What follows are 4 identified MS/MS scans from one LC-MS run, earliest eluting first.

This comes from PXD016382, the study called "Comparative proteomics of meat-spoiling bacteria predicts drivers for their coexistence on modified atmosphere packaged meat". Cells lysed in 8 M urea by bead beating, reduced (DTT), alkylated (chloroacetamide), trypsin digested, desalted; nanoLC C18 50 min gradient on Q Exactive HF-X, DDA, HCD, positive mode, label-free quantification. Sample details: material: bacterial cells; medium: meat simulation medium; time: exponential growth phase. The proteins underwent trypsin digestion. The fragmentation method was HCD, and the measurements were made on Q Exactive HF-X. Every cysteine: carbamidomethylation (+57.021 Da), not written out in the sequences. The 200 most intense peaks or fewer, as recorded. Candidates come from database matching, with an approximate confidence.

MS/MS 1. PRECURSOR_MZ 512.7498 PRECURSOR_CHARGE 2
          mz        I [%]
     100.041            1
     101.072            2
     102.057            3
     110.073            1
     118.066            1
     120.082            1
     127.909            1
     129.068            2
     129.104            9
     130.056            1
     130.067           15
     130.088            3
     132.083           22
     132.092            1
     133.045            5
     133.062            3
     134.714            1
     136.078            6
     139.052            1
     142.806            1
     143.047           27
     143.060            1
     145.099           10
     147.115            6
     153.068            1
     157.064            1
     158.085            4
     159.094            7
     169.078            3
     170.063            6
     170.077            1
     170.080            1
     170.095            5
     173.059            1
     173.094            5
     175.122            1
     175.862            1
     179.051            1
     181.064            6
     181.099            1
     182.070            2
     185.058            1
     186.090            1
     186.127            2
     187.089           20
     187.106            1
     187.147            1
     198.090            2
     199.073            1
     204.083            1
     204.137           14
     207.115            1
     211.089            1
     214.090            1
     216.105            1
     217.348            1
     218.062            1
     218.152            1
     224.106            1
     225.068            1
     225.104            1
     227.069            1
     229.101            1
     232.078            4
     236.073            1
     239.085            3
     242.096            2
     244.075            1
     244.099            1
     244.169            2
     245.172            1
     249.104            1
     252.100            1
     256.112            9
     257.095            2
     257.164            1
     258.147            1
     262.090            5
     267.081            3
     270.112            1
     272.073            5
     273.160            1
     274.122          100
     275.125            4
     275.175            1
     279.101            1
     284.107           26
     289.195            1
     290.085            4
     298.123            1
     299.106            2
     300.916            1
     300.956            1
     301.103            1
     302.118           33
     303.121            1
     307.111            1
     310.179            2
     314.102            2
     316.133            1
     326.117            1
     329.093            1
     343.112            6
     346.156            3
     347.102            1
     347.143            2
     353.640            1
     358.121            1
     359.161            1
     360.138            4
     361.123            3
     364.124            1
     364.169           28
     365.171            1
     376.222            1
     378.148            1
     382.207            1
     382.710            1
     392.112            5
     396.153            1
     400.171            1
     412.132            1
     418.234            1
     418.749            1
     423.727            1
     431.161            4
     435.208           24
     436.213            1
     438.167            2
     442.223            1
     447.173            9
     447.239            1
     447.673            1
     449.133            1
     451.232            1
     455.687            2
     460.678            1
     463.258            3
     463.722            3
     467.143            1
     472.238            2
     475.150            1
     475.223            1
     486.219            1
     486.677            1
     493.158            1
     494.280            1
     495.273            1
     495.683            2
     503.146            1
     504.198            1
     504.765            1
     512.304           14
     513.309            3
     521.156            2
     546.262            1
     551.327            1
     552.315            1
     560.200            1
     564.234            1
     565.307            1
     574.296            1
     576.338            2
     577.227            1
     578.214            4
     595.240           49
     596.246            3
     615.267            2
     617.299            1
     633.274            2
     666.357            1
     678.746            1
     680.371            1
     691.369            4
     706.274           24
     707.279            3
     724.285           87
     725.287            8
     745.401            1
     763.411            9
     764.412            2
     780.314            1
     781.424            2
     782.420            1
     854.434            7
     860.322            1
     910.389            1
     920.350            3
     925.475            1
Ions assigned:
| m/z | ion |
|---|---|
| 147.115 | y(1) +K |
| 218.152 | y(2) +A |
| 289.195 | y(3) +A |
| 418.234 | y(4) +E |
| 565.307 | y(5) +F |
| 666.357 | y(6) +T |
| 763.411 | y(7) +P |
| 382.207 | y(7)²⁺ |
| 262.090 | b(2) +NM(+15.99) |
| 129.104 | y(1)-H2O |
| 130.088 | y(1)-NH3 |
| 745.401 | y(7)-H2O |
| 198.090 | b(2)-CH4SO |
| 102.057 | imm(E) |
| 120.082 | imm(F) |
| 382.710 | y(7)²⁺ M+1 |
| 764.412 | y(7) M+1 |
Likeliest peptide: NM(+15.99)PTFEAAK
How sure: probable, 90%
PTMs: oxidation on M2
Formula: C44H69N11O15S
Error: +15.1 ppm
Precursor neutral mass: 1023.485 Da
Looks chimeric with: DWECACGK, charge 2, m/z 513.20; its peaks: y(2) 204.137, b(2) 302.118, y(3) 364.169, b(3) 431.161, y(4) 435.208, y(5) 595.240, y(6) 724.285

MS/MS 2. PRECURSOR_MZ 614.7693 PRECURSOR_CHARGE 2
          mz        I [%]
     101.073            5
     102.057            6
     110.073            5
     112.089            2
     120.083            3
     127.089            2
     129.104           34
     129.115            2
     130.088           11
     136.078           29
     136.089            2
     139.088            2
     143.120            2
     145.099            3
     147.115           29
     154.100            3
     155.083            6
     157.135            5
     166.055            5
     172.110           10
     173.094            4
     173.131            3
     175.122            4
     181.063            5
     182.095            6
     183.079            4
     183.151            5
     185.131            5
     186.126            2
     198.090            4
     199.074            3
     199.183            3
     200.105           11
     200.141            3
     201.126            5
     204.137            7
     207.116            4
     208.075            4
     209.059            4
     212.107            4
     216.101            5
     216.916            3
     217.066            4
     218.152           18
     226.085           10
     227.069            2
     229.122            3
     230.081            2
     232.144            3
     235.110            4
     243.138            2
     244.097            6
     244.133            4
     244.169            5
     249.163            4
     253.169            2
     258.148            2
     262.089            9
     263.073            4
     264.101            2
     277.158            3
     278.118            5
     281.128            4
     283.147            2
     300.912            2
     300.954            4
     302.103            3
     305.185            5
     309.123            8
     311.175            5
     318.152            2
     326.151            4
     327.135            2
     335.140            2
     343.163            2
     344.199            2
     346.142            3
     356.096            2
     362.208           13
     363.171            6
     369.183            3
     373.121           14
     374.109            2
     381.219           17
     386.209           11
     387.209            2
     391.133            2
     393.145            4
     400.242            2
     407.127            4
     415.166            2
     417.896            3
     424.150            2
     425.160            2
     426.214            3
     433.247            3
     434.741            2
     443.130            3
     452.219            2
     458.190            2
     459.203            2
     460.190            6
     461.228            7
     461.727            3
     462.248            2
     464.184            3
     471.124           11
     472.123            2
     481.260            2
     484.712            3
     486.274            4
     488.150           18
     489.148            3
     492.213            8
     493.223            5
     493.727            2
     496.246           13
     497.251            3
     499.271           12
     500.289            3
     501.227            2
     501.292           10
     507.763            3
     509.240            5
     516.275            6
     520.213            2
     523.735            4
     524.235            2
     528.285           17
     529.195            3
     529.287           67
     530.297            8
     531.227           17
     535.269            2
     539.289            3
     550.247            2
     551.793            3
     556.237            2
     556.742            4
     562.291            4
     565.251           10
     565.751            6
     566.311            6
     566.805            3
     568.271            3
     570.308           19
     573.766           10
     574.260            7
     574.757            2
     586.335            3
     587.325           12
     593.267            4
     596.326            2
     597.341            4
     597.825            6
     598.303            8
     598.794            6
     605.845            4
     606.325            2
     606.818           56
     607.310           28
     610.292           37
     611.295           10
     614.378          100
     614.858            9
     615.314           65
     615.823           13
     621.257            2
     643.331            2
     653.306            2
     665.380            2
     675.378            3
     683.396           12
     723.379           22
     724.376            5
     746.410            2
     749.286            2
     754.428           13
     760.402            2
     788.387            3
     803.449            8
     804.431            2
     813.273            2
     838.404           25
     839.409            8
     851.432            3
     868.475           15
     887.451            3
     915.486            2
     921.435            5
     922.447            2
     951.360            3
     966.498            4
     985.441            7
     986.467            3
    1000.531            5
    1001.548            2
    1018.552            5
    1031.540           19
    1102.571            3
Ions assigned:
| m/z | ion |
|---|---|
| 147.115 | y(1) +K |
| 218.152 | y(2) +A |
| 381.219 | y(3) +Y |
| 496.246 | y(4) +D |
| 610.292 | y(5) +N |
| 723.379 | y(6) +L |
| 838.404 | y(7) +D |
| 985.441 | y(8) +M(+15.99) |
| 493.223 | y(8)²⁺ |
| 550.247 | y(9)²⁺ +N |
| 244.097 | b(2) +EN |
| 391.133 | b(3) +M(+15.99) |
| 129.104 | y(1)-H2O |
| 130.088 | y(1)-NH3 |
| 200.141 | y(2)-H2O |
| 201.126 | y(2)-NH3 |
| 593.267 | y(5)-NH3 |
| 461.228 | y(8)-CH4SO²⁺ |
| 484.712 | y(8)-NH3²⁺ |
| 226.085 | b(2)-H2O |
| 227.069 | b(2)-NH3 |
| 327.135 | b(3)-CH4SO |
| 373.121 | b(3)-H2O |
| 374.109 | b(3)-NH3 |
| 488.150 | b(4)-H2O |
| 102.057 | a(1) |
| 216.101 | a(2) |
| 343.163 | int DLN |
| 393.145 | int NDY |
| 464.184 | int NDYA |
| 136.078 | imm(Y) |
| 461.727 | y(8)-CH4SO²⁺ M+1 |
| 493.727 | y(8)²⁺ M+1 |
| 497.251 | y(4) M+1 |
| 611.295 | y(5) M+1 |
| 724.376 | y(6) M+1 |
| 839.409 | y(7) M+1 |
Likeliest peptide: ENM(+15.99)DLNDYAK
How sure: confident, 99%
PTMs: oxidation on M3
Formula: C50H77N13O21S
Error: +13.2 ppm
Precursor neutral mass: 1227.524 Da
Looks chimeric with: M(+15.99)NYGAIEAGGTK, charge 2, m/z 614.30; its peaks: b(2) 262.089, y(3) 305.185, y(4) 362.208, y(5) 433.247, y(6) 562.291, y(7) 675.378, y(8) 746.410, y(10) 966.498

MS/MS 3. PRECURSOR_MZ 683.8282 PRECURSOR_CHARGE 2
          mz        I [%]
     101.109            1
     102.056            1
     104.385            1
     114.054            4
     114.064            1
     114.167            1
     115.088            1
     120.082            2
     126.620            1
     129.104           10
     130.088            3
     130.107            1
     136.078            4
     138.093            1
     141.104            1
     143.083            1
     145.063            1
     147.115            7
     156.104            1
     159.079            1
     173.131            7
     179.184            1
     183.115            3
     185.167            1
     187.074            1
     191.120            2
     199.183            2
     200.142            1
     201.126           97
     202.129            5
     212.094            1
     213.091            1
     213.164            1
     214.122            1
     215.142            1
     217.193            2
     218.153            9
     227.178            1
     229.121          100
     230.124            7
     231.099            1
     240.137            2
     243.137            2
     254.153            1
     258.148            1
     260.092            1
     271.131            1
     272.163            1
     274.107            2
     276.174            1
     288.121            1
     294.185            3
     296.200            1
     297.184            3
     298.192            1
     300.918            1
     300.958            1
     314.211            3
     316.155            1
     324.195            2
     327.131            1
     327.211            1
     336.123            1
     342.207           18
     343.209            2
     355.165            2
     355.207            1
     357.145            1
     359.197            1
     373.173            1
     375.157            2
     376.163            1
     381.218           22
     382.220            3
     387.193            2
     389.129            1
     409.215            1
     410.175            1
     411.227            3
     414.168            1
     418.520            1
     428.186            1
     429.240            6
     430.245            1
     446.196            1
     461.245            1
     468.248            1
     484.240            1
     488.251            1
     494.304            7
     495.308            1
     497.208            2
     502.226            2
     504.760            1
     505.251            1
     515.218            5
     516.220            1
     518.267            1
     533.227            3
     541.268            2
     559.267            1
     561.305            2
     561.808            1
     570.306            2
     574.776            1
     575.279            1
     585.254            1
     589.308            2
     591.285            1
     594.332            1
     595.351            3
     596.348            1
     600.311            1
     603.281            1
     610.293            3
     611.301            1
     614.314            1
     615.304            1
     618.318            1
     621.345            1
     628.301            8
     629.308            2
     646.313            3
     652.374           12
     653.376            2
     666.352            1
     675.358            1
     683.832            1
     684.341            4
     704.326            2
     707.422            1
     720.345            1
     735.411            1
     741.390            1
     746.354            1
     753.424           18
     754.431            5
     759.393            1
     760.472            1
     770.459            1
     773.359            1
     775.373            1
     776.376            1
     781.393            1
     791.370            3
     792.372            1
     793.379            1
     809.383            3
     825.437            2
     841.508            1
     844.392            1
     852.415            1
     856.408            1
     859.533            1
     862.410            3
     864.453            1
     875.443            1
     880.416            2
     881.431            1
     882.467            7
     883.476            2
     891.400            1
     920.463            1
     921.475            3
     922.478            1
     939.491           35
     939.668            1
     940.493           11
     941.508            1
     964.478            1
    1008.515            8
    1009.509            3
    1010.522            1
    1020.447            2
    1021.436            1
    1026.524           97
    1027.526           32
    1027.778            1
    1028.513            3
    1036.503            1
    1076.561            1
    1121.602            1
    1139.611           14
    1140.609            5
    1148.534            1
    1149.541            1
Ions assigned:
| m/z | ion |
|---|---|
| 147.115 | y(1) +K |
| 294.185 | y(2) +F |
| 409.215 | y(3) +D |
| 891.400 | y(7) |
| 1020.447 | y(8) +E |
| 1148.534 | y(9) +K |
| 574.776 | y(9)²⁺ |
| 591.285 | b(5) |
| 129.104 | y(1)-H2O |
| 130.088 | y(1)-NH3 |
| 276.174 | y(2)-H2O |
| 191.120 | a(2) |
| 683.832 | parent²⁺ |
| 101.109 | imm(K) |
| 102.056 | imm(E) |
| 120.082 | imm(F) |
| 136.078 | imm(Y) |
| 130.107 | y(1)-H2O M+1 |
| 575.279 | y(9)²⁺ M+1 |
| 1149.541 | y(9) M+1 |
Likeliest peptide: AFKEDYGFDFK
How sure: probable, 90%
PTMs: none
Formula: C66H87N13O19
Error: +13.0 ppm
Precursor neutral mass: 1365.642 Da
Looks chimeric with: DLISGETGTIYAK, charge 2, m/z 684.37; its peaks: y(2) 218.153, b(2) 229.121, b(3) 342.207, y(3) 381.218, b(4) 429.240, y(4) 494.304, y(5) 595.351, b(6) 615.304, y(6) 652.374, y(7) 753.424, y(8) 882.467, y(9) 939.491, y(10) 1026.524, y(11) 1139.611

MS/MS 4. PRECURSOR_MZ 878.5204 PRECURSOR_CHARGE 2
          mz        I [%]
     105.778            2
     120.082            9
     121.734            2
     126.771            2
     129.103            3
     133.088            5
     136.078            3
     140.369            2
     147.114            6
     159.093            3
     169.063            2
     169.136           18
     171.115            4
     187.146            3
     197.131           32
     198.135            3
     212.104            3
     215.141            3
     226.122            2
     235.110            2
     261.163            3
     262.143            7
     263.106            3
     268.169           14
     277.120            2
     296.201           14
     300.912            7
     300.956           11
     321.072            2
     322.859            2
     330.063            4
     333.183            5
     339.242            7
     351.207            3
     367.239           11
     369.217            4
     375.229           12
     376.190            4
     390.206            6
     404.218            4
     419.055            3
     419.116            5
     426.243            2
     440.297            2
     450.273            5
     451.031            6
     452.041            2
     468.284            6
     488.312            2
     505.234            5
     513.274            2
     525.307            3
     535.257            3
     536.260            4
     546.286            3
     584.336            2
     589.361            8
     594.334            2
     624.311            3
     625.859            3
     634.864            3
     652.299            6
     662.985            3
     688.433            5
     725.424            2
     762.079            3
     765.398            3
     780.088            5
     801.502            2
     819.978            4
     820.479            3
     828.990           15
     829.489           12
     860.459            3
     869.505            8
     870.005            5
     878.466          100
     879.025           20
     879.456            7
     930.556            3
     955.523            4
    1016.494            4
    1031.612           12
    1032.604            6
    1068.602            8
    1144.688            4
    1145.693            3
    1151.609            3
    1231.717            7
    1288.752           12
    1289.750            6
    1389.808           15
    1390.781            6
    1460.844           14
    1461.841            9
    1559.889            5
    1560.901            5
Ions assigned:
| m/z | ion |
|---|---|
| 147.114 | y(1) +K |
| 262.143 | y(2) +D |
| 375.229 | y(3) +L |
| 488.312 | y(4) +I |
| 589.361 | y(5) +T |
| 688.433 | y(6) +V |
| 801.502 | y(7) +L |
| 930.556 | y(8) +E |
| 1031.612 | y(9) +T |
| 1144.688 | y(10) +L |
| 1231.717 | y(11) +S |
| 1288.752 | y(12) +G |
| 1389.808 | y(13) +T |
| 1460.844 | y(14) +A |
| 1559.889 | y(15) +V |
| 828.990 | y(16)²⁺ +P |
| 197.131 | b(2) +VP |
| 296.201 | b(3) +V |
| 367.239 | b(4) +A |
| 468.284 | b(5) +T |
| 525.307 | b(6) +G |
| 725.424 | b(8) +SL |
| 955.523 | b(10) +TE |
| 1068.602 | b(11) +L |
| 129.103 | y(1)-H2O |
| 819.978 | y(16)-H2O²⁺ |
| 450.273 | b(5)-H2O |
| 594.334 | b(7)-H2O |
| 169.136 | a(2) |
| 339.242 | a(4) |
| 869.505 | parent-H2O²⁺ |
| 171.115 | int VA |
| 187.146 | int LT-CO |
| 215.141 | int LT |
| 268.169 | int PVA |
| 369.217 | int PVAT |
| 513.274 | int PVATGS |
| 198.135 | b(2) M+1 |
| 820.479 | y(16)-H2O²⁺ M+1 |
| 829.489 | y(16)²⁺ M+1 |
| 870.005 | parent-H2O²⁺ M+1 |
| 1145.693 | y(10) M+1 |
| 1289.750 | y(12) M+1 |
| 1461.841 | y(14) M+1 |
| 1560.901 | y(15) M+1 |
Likeliest peptide: VPVATGSLTELVTILDK
How sure: confident, 99%
PTMs: none
Formula: C79H138N18O26
Error: +13.2 ppm
Precursor neutral mass: 1755.026 Da